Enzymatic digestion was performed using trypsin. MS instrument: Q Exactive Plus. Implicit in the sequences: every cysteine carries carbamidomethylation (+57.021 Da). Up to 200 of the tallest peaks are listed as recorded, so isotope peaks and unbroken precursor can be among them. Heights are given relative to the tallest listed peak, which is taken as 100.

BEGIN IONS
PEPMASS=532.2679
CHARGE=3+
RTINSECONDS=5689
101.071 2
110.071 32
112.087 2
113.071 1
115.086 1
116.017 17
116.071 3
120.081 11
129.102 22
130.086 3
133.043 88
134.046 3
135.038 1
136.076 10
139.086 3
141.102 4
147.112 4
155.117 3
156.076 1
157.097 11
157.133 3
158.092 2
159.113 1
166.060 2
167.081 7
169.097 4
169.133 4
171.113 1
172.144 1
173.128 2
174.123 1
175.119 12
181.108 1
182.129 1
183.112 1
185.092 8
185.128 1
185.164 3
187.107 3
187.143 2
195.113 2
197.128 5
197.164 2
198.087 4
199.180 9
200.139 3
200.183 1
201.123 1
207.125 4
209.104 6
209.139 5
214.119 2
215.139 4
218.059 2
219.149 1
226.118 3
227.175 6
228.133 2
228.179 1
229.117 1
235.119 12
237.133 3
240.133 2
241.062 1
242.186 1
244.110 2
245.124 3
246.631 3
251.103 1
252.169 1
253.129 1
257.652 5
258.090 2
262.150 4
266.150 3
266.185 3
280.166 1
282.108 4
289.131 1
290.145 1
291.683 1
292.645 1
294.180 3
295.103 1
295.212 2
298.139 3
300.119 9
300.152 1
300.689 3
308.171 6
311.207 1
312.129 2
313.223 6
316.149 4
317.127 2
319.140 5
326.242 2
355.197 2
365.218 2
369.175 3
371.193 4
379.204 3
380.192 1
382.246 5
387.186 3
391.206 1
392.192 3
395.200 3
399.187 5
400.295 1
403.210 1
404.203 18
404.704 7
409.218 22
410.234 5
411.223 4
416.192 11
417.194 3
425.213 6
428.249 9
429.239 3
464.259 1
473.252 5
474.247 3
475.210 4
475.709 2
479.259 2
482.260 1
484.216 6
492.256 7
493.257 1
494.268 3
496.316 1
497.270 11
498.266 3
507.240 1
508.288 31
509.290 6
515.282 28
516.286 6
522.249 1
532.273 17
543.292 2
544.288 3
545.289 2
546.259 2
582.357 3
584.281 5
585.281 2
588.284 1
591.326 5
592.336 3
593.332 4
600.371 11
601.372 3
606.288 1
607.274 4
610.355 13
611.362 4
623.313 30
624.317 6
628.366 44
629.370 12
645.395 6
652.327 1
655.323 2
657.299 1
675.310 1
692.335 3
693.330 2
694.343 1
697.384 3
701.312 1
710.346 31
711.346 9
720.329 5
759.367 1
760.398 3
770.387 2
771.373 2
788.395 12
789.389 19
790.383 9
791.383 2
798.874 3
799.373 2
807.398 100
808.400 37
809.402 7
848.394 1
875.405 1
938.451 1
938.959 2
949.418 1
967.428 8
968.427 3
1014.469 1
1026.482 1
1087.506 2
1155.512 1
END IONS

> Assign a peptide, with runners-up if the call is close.
1) KALDSICPSDVFSR (near certain)

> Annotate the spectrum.
imm(R-NH3)	112.087
imm(F)	120.081
imm(C(cam))	133.043
imm(C(cam)) isotope	134.046
int(PS-CO)	157.097
int(AL-CO)	157.133
y1-NH3	158.092
int(PS-H2O)	167.081
a2	172.144
int(SI-CO)	173.128
y1	175.119
b2-H2O	182.129
b2-NH3	183.112
int(PS)	185.092
int(AL)	185.128
b2	200.139
int(SI)	201.123
int(LD)	229.117
y2-NH3	245.124
int(CP)	258.090
y2	262.150
int(PSD-H2O)	282.108
b3-H2O	295.212
int(LDS-H2O)	298.139
int(PSD)	300.119
b3	313.223
int(LDS)	316.149
int(ALDS)	387.186
y3-H2O	391.206
y3-NH3	392.192
y7-H2O²⁺	395.200
int(PSDV)	399.187
y7²⁺	404.203
y7²⁺ isotope	404.704
y3	409.218
b4-H2O	410.234
b4-NH3	411.223
b4	428.249
y8-H2O²⁺	475.210
y8-H2O²⁺ isotope	475.709
y8²⁺	484.216
b5-H2O	497.270
y4	508.288
y4 isotope	509.290
b5	515.282
b5 isotope	516.286
int(PSDVF)	546.259
y10²⁺	584.281
a6	600.371
a6 isotope	601.372
y5-NH3	606.288
b6-H2O	610.355
b6-H2O isotope	611.362
y5	623.313
y5 isotope	624.317
b6	628.366
b6 isotope	629.370
y6-H2O	692.335
y6	710.346
y6 isotope	711.346
a7	760.398
b7-H2O	770.387
b7-NH3	771.373
b7	788.395
y7-H2O	789.389
y7	807.398
y7 isotope	808.400
y7 2nd isotope	809.402
y8-H2O	949.418
y8	967.428
y8 isotope	968.427
b10	1087.506

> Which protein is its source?
AAEL014876-PA (AaeL_AAEL014876, Q16F71), residues 123 to 136 (not unique: other genes encoding it, 1).

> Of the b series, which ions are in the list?
b2, b3, b4, b5, b6, b7 and b10.